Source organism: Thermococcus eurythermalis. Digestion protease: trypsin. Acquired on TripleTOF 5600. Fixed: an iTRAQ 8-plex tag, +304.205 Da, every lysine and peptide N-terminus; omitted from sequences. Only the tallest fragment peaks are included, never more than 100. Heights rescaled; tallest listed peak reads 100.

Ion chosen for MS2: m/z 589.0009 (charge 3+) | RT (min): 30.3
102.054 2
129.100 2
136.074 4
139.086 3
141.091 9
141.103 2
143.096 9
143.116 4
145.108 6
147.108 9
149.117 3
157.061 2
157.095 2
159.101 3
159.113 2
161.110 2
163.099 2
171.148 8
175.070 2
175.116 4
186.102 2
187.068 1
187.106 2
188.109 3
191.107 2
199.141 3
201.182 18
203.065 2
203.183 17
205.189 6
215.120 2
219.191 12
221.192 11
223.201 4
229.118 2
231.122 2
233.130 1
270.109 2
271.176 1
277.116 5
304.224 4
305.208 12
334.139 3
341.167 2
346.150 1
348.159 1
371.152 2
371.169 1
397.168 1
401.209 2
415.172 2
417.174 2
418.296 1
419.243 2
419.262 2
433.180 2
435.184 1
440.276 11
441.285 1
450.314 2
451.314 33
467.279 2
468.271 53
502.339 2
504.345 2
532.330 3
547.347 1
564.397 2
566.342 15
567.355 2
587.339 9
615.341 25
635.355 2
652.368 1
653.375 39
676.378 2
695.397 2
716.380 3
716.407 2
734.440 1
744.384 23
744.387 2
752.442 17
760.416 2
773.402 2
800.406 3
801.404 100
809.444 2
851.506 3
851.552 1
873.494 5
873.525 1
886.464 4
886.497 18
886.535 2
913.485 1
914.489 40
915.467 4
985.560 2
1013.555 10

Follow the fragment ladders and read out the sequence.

The neutral mass of the precursor (m/z 589.0009, 3+) is 1763.981 Da.

y series | from C-terminus | start H2O + H+ (19.018):
y1 451.314: +432.296 = K(+304.21)
y2 566.342: +115.028 = D
y3 653.375: +87.033 = S
y4 752.442: +99.067 = V
y5 851.506: +99.064 = V
MH+ - last y ion: 913.48 = an unassigned stretch

b series (read from the N-terminus; start 1.007, a proton):
b1 468.271: +467.264 = Y with the terminal +304.21
b2 615.341: +147.070 = F
b3 744.387: +129.046 = E
b4 801.404: +57.017 = G
b5 914.489: +113.085 = L/I
b6 1013.555: +99.066 = V

YFEGIVVSDK, calculated mass 1763.992 Da, is the peptide that was matched. The masses do not tell L from I, so that choice is not read from the ladders.

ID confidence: near certain, 99%
Annotated peaks: 801.40: b4, 468.27: b1, 914.49: b5, 653.38: y3, 451.31: y1, 615.34: b2, 886.50: a5, 752.44: y4, 566.34: y2, 440.28: a1, 1013.56: b6, 171.15: int. VV-28, 277.12: int. FE, 136.07: Y immonium, 851.51: y5, 334.14: int. FEG, 199.14: int. VV, 744.39: b3, 187.11: int. VS, 159.11: int. VS-28, 102.05: E immonium, 203.07: int. SD, 985.56: a6, 175.07: int. SD-28